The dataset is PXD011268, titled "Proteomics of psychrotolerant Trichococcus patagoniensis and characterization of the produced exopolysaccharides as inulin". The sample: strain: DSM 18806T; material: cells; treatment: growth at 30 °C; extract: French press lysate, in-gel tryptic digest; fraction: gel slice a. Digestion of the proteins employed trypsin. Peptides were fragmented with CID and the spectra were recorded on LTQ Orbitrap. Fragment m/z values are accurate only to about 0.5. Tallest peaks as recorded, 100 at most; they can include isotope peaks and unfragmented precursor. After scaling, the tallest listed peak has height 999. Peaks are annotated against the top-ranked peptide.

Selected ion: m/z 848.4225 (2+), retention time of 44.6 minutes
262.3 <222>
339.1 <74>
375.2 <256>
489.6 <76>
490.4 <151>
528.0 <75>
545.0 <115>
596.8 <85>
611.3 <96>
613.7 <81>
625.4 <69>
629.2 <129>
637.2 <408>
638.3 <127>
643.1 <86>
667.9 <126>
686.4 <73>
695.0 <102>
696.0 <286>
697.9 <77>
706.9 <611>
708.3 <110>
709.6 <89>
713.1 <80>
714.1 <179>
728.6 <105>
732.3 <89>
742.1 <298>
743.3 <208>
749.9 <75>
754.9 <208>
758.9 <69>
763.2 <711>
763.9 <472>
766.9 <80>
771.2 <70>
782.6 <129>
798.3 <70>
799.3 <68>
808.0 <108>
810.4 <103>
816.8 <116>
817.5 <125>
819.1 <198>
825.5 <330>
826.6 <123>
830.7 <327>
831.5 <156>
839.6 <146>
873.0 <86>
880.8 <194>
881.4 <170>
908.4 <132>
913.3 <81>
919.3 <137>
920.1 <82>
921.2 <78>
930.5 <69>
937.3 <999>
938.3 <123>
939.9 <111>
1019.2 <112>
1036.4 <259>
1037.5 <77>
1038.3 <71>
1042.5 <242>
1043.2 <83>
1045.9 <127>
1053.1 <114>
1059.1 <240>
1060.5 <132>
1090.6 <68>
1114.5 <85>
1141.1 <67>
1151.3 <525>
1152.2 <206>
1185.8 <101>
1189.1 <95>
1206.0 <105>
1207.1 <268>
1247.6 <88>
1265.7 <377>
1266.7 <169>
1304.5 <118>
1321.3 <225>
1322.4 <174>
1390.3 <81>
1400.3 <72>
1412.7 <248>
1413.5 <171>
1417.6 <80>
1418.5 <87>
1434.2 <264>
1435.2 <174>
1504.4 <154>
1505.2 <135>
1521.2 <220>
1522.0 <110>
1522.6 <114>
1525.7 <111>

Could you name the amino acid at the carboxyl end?
Arginine [R].

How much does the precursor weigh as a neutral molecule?
In daltons, 1694.830, from (m/z − 1.00728) × 2.

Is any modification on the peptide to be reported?
Yes. What should be reported: formylation on S6.

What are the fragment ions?
y3+ 375.2; y4+ 490.4; y5+ 637.2; y8+ 937.3; y9+ 1036.4; y10+ 1151.3; y11+ 1265.7; y12+ 1412.7; y12++ 706.9; y13+ 1525.7; y13++ 763.2; b5+ 545.0; b9+ 930.5; y8-H2O+ 919.3; y12-H2O++ 697.9; b5-NH3+ 528.0; b6-NH3+ 643.1; b8-H2O+ 798.3; b9-NH3+ 913.3; b12-NH3+ 1304.5; b13-NH3+ 1417.6; y5+ isotope 638.3; y8-H2O+ isotope 920.1; y8+ isotope 938.3; y9+ isotope 1037.5; y10+ isotope 1152.2; y11+ isotope 1266.7; y12+ isotope 1413.5; b13-NH3+ isotope 1418.5

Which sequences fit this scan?
GIIFNS(fo)VGNEFDLSR (fairly high, 90%)

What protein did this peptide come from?
Peptide/nickel transport system substrate-binding protein/oligopeptide transport system substrate-binding protein (C8U37_10839, A0A2T5IKX0), residues 530 to 544.